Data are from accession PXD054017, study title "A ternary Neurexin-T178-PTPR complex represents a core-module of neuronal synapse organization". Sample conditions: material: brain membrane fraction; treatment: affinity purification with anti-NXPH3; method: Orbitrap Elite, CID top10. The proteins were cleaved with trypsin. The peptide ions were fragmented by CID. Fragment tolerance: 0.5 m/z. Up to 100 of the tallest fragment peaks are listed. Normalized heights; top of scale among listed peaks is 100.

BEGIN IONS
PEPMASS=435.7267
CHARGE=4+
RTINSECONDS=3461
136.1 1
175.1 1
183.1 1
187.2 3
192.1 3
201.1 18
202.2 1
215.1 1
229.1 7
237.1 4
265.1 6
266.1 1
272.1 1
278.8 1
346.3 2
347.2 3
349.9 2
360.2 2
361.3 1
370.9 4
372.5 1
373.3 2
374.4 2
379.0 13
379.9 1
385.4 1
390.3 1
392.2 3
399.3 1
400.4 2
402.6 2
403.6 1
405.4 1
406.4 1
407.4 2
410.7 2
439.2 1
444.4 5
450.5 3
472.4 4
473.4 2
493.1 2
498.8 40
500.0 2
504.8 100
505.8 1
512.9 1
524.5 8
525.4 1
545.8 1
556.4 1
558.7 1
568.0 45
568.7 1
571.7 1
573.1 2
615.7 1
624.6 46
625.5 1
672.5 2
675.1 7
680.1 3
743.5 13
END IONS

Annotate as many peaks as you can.
y6²⁺: 370.9
y9²⁺: 524.5
y10²⁺: 568.0
y10³⁺: 379.0
y11²⁺: 624.6
y13³⁺: 504.8
b2: 229.1
b3: 392.2
b4: 493.1
y13-H2O³⁺: 498.8
a2: 201.1

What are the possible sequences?
DLYTLSGLHPSPFHR
Conf.: firm, 99%

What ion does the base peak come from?
That peak, m/z 504.8, is y13³⁺: the last 13 residues (YTLSGLHPSPFHR), charge 3+.

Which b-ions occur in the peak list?
b2, b3 and b4.